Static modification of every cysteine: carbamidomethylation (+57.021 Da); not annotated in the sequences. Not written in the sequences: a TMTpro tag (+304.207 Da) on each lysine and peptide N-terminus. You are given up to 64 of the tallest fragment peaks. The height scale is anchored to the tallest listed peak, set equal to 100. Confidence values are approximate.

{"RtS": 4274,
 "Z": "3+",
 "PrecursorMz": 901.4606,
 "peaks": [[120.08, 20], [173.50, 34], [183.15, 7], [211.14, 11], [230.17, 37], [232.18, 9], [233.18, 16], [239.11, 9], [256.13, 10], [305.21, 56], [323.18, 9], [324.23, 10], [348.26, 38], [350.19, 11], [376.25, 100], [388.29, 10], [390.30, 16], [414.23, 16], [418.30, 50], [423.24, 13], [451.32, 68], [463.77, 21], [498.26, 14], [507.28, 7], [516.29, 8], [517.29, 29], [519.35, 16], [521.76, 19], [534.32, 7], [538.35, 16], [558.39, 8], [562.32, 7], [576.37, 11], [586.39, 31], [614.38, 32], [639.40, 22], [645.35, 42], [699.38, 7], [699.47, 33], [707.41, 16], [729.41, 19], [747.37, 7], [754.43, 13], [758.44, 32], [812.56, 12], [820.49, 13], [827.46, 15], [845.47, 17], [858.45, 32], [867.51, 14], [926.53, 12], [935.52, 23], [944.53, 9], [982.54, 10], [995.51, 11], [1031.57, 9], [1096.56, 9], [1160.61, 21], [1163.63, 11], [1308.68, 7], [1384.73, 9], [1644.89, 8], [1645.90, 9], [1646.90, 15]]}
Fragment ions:
- 451.32: y1+
- 614.38: y2+
- 729.41: y3+
- 858.45: y4+
- 995.51: y5+
- 498.26: y5++
- 1096.56: y6+
- 517.29: b2+
- 645.35: b3+
- 758.44: b4+
- 845.47: b5+
- 944.53: b6+
- 1031.57: b7+
- 1160.61: b8+
- 827.46: b5-H2O+
- 926.53: b6-H2O+
- 120.08: F immonium
- 305.21: whole tag
Match: PDQISVSEFVAETHEDYK
Posterior probability: 0.99
Formula: C108[13C]14H186N24[15N]4O40
Monoisotopic mass: 2701.3732 Da
Share of listed intensity explained: 36%
Cleavages seen: 13 of 17
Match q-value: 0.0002

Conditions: Sample origin: Rattus norvegicus. Sample details: material: whole brain. Protease: trypsin. Spectra were recorded on Orbitrap Fusion using HCD fragmentation.